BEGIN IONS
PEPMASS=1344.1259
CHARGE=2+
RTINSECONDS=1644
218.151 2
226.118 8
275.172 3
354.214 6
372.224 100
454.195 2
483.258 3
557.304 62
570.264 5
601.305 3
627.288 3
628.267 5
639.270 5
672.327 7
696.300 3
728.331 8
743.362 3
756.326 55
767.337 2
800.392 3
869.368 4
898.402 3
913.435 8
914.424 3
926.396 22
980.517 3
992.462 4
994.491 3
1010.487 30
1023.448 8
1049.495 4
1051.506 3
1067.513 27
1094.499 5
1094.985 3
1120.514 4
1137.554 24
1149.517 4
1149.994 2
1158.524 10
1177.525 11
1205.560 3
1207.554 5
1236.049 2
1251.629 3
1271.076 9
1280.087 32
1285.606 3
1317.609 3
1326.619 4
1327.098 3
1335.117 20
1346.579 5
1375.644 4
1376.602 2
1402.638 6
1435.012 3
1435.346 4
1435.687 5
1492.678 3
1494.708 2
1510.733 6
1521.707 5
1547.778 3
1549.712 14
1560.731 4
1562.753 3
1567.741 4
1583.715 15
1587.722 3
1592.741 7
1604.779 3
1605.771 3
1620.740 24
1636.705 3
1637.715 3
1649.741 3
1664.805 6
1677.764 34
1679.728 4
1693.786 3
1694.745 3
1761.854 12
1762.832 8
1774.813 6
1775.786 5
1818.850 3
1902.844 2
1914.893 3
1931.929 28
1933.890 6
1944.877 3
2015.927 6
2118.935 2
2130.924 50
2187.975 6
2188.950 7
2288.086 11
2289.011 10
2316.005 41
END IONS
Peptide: GAP[Oxidation]GDRGEP[Oxidation]GPPGPAGFAGPP[Oxidation]GADGQPGAK
Confidence: about even, 55%
Could also be: none
Precursor neutral mass: 2686.237 Da
Interpreted peaks:
218.15  y2 +AK
275.17  y3 +G
372.22  y4 +P
557.30  y6 +GQ
672.33  y7 +D
743.36  y8 +A
800.39  y9 +G
913.44  y10 +P[Oxidation]
1010.49  y11 +P
1067.51  y12 +G
1285.61  y14 +FA
1510.73  y17 +PAG
1567.74  y18 +G
1664.81  y19 +P
1761.85  y20 +P
1931.93  y22 +P[Oxidation]G
1137.55  y25++ +RGE
1280.09  y28++ +P[Oxidation]GD
570.26  b6
627.29  b7 +G
756.33  b8 +E
869.37  b9 +P[Oxidation]
926.40  b10 +G
1023.45  b11 +P
1120.51  b12 +P
1177.53  b13 +G
1402.64  b16 +PAG
1549.71  b17 +F
1620.74  b18 +A
1677.76  b19 +G
1774.81  b20 +P
1944.88  b22 +P[Oxidation]G
2015.93  b23 +A
2130.92  b24 +D
2187.98  b25 +G
1094.50  b25++
2316.01  b26 +Q
1158.52  b26++
1271.08  b29++ +PGA
354.21  y4-H2O
483.26  y5-NH3
1049.50  y12-H2O
1914.89  y22-NH3
1149.52  b26-H2O++
1149.99  b26-NH3++
728.33  a8
898.40  a10
1521.71  a17
1592.74  a18
1335.12  parent-H2O++
226.12  int QP
454.20  int PP[Oxidation]GAD
628.27  int P[Oxidation]GDRGE

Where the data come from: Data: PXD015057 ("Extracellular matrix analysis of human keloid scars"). Organism: Homo sapiens. Sample conditions: material: dermis (de-epithelialized skin); extract: 4 M guanidine hydrochloride (integral ECM fraction). Digest: trypsin. Recorded on Q Exactive.